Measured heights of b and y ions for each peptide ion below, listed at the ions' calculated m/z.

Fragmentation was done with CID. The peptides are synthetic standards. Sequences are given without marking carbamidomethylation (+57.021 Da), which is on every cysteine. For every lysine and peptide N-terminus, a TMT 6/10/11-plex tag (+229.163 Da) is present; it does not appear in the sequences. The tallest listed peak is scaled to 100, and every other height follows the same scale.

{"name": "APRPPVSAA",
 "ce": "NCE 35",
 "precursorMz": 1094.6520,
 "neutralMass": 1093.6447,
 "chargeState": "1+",
 "ms2": [[1005.604, 59, "b8"], [934.567, 18, "b7"], [847.535, 12, "b6"], [794.452, 68, "y8"], [748.467, 2, "b5"], [697.399, 2, "y7"], [651.414, 2, "b4"], [554.361, 81, "b3"], [541.298, 100, "y6"], [444.245, 4, "y5"], [398.260, 3, "b2"]]}

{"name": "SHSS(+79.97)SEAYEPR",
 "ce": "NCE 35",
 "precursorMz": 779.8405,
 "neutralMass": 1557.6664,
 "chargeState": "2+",
 "ms2": [[1384.562, 2, "b10"], [1287.509, 71, "b9"], [1158.467, 26, "b8"], [1105.420, 6, "y9"], [1018.388, 2, "y8"], [995.403, 20, "b7"], [924.366, 18, "b6"], [851.389, 66, "y7"], [795.324, 1, "b5"], [764.357, 40, "y6"], [708.292, 11, "b4"], [692.785, 5, "b10 2+"], [644.258, 5, "b9 2+"], [635.315, 54, "y5"], [621.743, 6, "y10 2+"], [564.278, 29, "y4"], [553.214, 2, "y9 2+"], [541.293, 16, "b3"], [498.205, 2, "b7 2+"], [462.687, 2, "b6 2+"], [454.261, 14, "b2"], [426.198, 3, "y7 2+"], [401.214, 16, "y3"], [398.165, 3, "b5 2+"], [318.161, 2, "y5 2+"], [317.202, 6, "b1"], [272.172, 100, "y2"]]}

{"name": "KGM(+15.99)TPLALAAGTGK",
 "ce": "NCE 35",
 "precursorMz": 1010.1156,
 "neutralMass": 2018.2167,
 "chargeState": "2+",
 "ms2": [[1643.955, 15, "b13"], [1586.934, 21, "b12"], [1485.886, 12, "b11"], [1432.803, 42, "y13"], [1428.865, 44, "b10"], [1375.782, 6, "y12"], [1357.828, 35, "b9"], [1286.791, 44, "b8"], [1228.746, 23, "y11"], [1173.707, 33, "b7"], [1127.699, 100, "y10"], [1102.669, 23, "b6"], [989.585, 4, "b5"], [917.562, 33, "y8"], [892.533, 29, "b4"], [846.525, 35, "y7"], [822.481, 6, "b13 2+"], [793.971, 8, "b12 2+"], [791.485, 12, "b3"], [733.441, 62, "y6"], [716.905, 2, "y13 2+"], [714.936, 15, "b10 2+"], [679.418, 8, "b9 2+"], [662.403, 65, "y5"], [644.450, 25, "b2"], [591.366, 52, "y4"], [587.428, 62, "b1"], [534.345, 17, "y3"], [515.827, 2, "y9 2+"], [433.297, 40, "y2"], [376.276, 17, "y1"]]}